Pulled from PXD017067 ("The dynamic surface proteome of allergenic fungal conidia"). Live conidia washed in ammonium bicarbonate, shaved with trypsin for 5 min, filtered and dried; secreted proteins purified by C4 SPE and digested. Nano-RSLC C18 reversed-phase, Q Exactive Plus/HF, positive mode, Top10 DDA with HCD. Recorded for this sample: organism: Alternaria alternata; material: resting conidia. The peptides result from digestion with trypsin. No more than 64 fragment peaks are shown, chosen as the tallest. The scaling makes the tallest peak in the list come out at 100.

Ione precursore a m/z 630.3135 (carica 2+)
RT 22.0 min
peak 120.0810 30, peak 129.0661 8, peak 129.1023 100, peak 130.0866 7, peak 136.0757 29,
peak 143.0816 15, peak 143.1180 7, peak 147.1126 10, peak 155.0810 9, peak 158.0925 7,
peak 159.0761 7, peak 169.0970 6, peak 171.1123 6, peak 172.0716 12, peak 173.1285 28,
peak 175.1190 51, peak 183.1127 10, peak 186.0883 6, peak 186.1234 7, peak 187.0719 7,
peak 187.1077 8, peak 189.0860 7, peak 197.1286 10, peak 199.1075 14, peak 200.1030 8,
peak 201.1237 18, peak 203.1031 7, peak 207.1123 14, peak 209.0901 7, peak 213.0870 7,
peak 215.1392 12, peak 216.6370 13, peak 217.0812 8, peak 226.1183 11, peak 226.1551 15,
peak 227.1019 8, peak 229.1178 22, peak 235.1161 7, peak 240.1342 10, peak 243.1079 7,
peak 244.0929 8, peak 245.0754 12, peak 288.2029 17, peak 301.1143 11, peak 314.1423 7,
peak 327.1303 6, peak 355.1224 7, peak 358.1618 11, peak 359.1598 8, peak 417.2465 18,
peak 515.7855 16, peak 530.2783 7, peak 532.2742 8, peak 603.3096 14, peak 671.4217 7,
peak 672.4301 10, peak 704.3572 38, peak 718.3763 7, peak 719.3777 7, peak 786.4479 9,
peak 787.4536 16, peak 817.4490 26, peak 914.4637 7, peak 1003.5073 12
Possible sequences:
1. AANGEITADELR [99%]
Molecular formula: C51H86N16O21 | Monoisotopic mass: 1258.6153 Da | Mass error: -2.3 ppm | Share of listed intensity explained: 28% | Bonds covered: 10 of 11 | Observed mass: 1258.612 Da
Peak assignments:
ion	m/z
y1+ +R	175.1190
y2+ +L	288.2029
y3+ +E	417.2465
y4+ +D	532.2742
y5+ +A	603.3096
y6+ +T	704.3572
y7+ +I	817.4490
y9+ +GE	1003.5073
b2+ +AA	143.0816
b4+ +NG	314.1423
y1-NH3+	158.0925
internal ANG	243.1079
internal NGE	301.1143
internal DEL	358.1618